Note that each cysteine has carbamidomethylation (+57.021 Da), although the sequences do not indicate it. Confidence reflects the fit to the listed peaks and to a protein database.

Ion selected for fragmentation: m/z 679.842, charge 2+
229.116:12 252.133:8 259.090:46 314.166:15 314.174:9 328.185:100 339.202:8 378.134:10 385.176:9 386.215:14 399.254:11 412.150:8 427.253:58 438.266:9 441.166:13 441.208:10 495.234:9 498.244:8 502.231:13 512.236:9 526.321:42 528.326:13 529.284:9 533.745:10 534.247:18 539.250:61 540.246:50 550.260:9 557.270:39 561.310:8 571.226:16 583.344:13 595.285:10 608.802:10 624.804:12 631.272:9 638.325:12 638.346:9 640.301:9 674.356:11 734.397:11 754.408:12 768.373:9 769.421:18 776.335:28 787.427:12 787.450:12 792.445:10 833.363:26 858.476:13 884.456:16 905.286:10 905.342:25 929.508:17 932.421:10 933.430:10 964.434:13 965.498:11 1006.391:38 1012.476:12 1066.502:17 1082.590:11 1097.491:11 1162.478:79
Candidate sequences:
* DVIVVGGGNTAVEE (85%)
Molecular formula: C57H95N15O23; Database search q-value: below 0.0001; Protein's organism: Caulobacter vibrioides; Termini: one end was not made by the enzyme
Assignments: 328.19 (b3), 427.25 (b4), 259.09 (y2-H2O), 526.32 (b5), 776.34 (y8), 833.36 (y9), 583.34 (b6), 965.50 (b11-H2O), 1082.59 (b12), 933.43 (y10+i), 932.42 (y10)

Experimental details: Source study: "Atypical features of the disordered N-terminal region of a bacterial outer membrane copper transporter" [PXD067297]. The sample comes from Caulobacter vibrioides NA1000. For digestion, trypsin was used. These spectra were measured on timsTOF Pro.